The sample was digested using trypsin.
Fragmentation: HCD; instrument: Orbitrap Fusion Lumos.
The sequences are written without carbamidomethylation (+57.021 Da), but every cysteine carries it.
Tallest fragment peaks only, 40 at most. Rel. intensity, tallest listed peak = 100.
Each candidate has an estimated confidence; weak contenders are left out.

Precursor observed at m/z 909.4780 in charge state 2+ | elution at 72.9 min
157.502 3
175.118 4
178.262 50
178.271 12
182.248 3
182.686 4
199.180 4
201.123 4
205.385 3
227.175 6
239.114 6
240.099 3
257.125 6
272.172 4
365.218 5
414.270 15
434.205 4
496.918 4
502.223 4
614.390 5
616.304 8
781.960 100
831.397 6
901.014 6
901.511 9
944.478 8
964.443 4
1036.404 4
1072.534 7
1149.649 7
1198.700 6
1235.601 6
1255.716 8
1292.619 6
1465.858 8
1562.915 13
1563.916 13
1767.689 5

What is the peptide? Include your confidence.
LLLWGYQLSQPDAASR
How sure: 99%

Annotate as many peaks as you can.
175.118  y1
199.180  a2
227.175  b2
502.223  y5-NH3
616.304  y6
831.397  y8
944.478  y9
1072.534  y10
1235.601  y11
1292.619  y12
Another precursor seems to contribute: QQPPLGPSSSLLSLPGLK [z=2] - b2 257.125, y4 414.270, y6 614.390, y12 1198.700, y13 1255.716, y15 1465.858, y16 1562.915